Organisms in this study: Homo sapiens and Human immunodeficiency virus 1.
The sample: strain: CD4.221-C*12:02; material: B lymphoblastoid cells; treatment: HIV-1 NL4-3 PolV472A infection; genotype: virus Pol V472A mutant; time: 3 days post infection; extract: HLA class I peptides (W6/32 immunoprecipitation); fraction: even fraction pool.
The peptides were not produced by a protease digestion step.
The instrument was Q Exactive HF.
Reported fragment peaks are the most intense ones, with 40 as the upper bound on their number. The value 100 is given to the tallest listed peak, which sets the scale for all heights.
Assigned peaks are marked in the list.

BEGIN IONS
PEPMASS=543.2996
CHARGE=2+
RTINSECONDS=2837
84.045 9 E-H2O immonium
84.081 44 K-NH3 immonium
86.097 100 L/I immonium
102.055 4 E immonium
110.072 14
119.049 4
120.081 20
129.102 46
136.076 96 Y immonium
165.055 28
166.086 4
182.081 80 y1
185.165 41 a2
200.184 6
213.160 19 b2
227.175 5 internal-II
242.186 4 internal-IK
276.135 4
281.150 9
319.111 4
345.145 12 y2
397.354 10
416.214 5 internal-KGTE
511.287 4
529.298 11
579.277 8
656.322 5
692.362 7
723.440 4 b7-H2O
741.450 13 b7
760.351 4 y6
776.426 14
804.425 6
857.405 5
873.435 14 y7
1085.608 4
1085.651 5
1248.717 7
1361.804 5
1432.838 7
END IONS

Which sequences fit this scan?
{"VIIKGTEYY": "98%"}

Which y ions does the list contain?
y1, y2, y6 and y7.

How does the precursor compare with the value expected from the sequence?
Compared with the calculated m/z (543.2975), the error amounts to +3.9 ppm.